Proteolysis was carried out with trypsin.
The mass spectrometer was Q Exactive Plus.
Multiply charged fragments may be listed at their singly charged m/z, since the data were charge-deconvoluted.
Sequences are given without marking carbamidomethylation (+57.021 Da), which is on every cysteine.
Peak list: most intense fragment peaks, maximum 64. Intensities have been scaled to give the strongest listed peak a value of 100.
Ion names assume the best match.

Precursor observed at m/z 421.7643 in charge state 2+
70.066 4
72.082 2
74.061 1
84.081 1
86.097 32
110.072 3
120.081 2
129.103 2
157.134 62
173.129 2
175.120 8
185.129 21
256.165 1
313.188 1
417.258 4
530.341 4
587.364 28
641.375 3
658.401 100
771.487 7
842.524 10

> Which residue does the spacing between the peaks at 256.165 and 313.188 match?
The gap comes to 57.023. The residue that fits is glycine (G), residue mass 57.021.

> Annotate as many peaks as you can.
ion	m/z
Imm-K-NH3	84.081
Imm-L/I	86.097
a2	157.134
y1	175.120
b2	185.129
b3	256.165
b4	313.188
y3	417.258
y4	530.341
y5	587.364
y6-NH3	641.375
y6	658.401
y7	771.487
precursor	842.524

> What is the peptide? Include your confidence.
{"AIAGLNKR": "99%"}

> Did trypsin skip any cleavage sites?
1 left uncut: after K7.